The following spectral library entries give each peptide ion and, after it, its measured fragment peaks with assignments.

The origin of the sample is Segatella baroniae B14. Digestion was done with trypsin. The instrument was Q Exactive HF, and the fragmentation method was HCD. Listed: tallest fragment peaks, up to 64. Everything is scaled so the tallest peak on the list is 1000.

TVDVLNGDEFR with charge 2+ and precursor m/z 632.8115
101.07 , 108 / 102.05 , 94 E immonium / 120.08 , 131 F immonium / 128.11 , 53 / 129.10 , 238 / 130.09 , 83 / 136.08 , 188 / 143.12 , 64 / 147.11 , 197 / 159.09 , 70 /
171.11 , 63 / 173.13 , 1000 a2 / 175.12 , 108 y1 / 183.15 , 57 / 185.16 , 54 int(VL-CO) / 187.07 , 51 / 187.11 , 172 int(VD-CO) / 187.14 , 64 / 197.13 , 51 / 201.12 , 352 b2 /
202.08 , 70 / 211.15 , 43 / 213.09 , 144 / 213.16 , 54 int(VL) / 215.10 , 97 int(VD) / 215.14 , 51 / 226.15 , 79 / 228.13 , 68 int(LN) / 244.17 , 399 / 260.20 , 59 /
273.13 , 43 / 316.15 , 504 b3 / 322.19 , 128 y2 / 326.17 , 295 / 345.21 , 74 / 356.16 , 104 / 374.17 , 98 / 387.23 , 85 a4 / 397.25 , 67 / 415.22 , 79 b4 /
425.24 , 214 / 432.24 , 68 / 439.26 , 120 / 451.23 , 147 y3 / 510.33 , 110 / 529.26 , 44 / 538.32 , 327 / 546.29 , 263 / 623.28 , 238 y5 / 651.41 , 111 /
659.37 , 263 / 720.30 , 57 y6-NH3 / 720.44 , 47 / 737.32 , 361 y6 / 738.31 , 182 / 788.41 , 99 / 845.43 , 356 / 850.40 , 392 y7 / 852.48 , 63 / 889.46 , 59 /
932.47 , 121 / 949.48 , 170 y8 / 1047.49 , 44 / 1064.50 , 569 y9
Confidence in the match: 99%

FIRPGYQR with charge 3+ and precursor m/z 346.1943
84.04 , 16 Q-NH3 immonium / 84.08 , 19 / 86.10 , 180 L/I immonium / 103.05 , 36 / 112.09 , 37 R-NH3 immonium / 115.09 , 17 / 116.07 , 14 / 120.08 , 1000 F immonium / 129.10 , 18 / 136.08 , 71 Y immonium /
147.11 , 13 / 157.11 , 22 y1-H2O / 158.09 , 17 y1-NH3 / 175.12 , 79 y1 / 185.10 , 19 / 209.13 , 12 b3^2 / 233.16 , 86 a2 / 253.17 , 143 / 269.12 , 10 / 270.19 , 56 int(IR) /
286.15 , 25 y2-NH3 / 303.18 , 41 y2 / 310.66 , 66 y5^2 / 311.16 , 16 / 359.19 , 26 b6-NH3^2 / 379.71 , 13 / 380.20 , 62 y6-NH3^2 / 388.71 , 361 y6^2 / 436.74 , 24 y7-NH3^2 / 445.25 , 802 y7^2 /
450.25 , 11 / 466.24 , 18 y3 / 523.26 , 35 y4 / 559.34 , 13 / 571.33 , 18 b5 / 587.33 , 13 / 602.30 , 13 / 603.29 , 25 y5-NH3 / 620.32 , 203 y5 / 687.40 , 10 /
715.39 , 19 / 717.37 , 12 b6-NH3 / 733.40 , 11
Confidence in the match: 99%